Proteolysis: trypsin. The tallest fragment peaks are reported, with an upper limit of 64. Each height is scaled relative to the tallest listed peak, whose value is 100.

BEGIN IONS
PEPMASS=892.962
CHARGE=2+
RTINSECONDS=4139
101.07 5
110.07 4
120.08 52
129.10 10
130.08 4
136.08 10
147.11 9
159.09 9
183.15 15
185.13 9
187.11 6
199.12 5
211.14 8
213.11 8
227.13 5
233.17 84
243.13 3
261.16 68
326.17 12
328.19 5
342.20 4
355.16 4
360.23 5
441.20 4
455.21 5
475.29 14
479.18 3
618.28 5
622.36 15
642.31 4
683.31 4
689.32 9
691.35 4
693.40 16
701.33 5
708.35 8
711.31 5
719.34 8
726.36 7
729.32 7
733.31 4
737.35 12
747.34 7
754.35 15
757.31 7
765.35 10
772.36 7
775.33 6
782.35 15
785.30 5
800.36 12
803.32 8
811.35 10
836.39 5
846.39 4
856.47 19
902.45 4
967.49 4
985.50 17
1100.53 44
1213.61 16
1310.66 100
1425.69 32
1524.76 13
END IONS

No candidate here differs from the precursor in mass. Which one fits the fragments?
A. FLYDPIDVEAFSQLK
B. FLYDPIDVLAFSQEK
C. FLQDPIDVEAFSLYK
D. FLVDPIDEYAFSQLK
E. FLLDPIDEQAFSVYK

D
Ion matches (b and y): 5 for A, 2 for B, 2 for C, 12 for D and 2 for E.

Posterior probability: 0.99
Fragment ions: y11 = 1310.66 | a2 = 233.17 | b2 = 261.16 | imm(F) = 120.08 | y9 = 1100.53 | y12 = 1425.69 | y7 = 856.47 | y8 = 985.50 | y6 = 693.40 | y10 = 1213.61 | y5 = 622.36 | int. PI-CO = 183.15 | y4 = 475.29 | y13 = 1524.76 | int. DPI = 326.17 | imm(Y) = 136.08 | int. PIDEYA = 689.32 | int. PI = 211.14 | int. PIDE = 455.21 | int. PIDEY = 618.28 | int. LVD = 328.19 | imm(Q) = 101.07 | b3 = 360.23 | y8-H2O = 967.49 | int. DPID = 441.20 | int. DEYA = 479.18